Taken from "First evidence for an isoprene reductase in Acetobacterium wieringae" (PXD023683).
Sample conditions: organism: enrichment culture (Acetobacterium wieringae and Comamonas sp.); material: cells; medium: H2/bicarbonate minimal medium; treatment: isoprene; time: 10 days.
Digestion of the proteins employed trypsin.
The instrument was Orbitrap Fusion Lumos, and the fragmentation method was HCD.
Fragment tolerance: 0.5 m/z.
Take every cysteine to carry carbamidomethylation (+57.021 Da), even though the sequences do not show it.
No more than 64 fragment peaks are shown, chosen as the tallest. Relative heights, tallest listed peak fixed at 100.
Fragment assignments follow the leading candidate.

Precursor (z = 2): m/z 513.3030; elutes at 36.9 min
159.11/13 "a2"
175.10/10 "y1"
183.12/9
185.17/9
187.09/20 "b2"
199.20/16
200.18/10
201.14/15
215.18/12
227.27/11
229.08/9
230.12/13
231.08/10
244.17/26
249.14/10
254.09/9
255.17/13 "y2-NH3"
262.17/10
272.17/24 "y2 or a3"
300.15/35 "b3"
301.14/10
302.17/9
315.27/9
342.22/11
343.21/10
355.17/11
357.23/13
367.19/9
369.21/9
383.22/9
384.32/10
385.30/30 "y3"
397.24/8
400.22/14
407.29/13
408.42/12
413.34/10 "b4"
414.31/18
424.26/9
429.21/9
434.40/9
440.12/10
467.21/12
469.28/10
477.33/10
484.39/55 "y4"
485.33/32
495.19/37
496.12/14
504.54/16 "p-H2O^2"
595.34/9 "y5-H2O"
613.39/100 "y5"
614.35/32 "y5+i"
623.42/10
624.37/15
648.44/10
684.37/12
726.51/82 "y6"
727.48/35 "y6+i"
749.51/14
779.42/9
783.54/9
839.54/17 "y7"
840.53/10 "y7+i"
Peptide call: ADILEVIPR 99%
PTMs: none
Error: -0.2 ppm
Matched intensity: 47%
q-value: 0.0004
Neutral mass: 1024.591 Da